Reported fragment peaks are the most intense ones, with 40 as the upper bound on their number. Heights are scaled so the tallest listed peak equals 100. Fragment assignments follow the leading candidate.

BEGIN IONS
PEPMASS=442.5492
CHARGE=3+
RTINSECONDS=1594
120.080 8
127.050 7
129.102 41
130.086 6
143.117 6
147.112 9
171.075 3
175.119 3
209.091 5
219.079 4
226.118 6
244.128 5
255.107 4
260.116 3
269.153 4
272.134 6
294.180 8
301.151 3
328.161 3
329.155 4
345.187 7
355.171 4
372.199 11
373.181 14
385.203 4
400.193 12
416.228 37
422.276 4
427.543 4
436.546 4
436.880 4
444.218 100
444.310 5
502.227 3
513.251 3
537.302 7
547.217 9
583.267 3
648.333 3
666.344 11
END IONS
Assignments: y(1) = 147.112 | y(2) = 294.180 | y(3) = 422.276 | y(4) = 537.302 | y(4)^2+ = 269.153 | y(5) = 666.344 | y(8)^2+ = 513.251 | b(2) = 301.151 | b(4) = 547.217 | y(1)-H2O = 129.102 | y(1)-NH3 = 130.086 | y(5)-H2O = 648.333 | parent-H2O^3+ = 436.546 | immonium F = 120.080 | parent-H2O^3+ isotope = 436.880
Proposed peptides:
1) DK[Carbamidomethyl]DMLEDKFK, long shot
2) [Carbamidomethyl]-DKDMLEDKFK, long shot
3) DKDM[Carbamidomethyl]LEDKFK, long shot
4) D[Carbamidomethyl]KDMLEDKFK, long shot
Observed mass: 1324.626 Da

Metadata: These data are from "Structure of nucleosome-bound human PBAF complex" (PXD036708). Material from Homo sapiens was analysed. Experimental condition: strain: Expi293F; material: purified recombinant PBAF complex bound to acetylated nucleosome; treatment: DSS cross-linking with ADP-BeF3. The enzyme used for digestion was trypsin. Tandem mass spectra were obtained on Q Exactive by means of HCD fragmentation.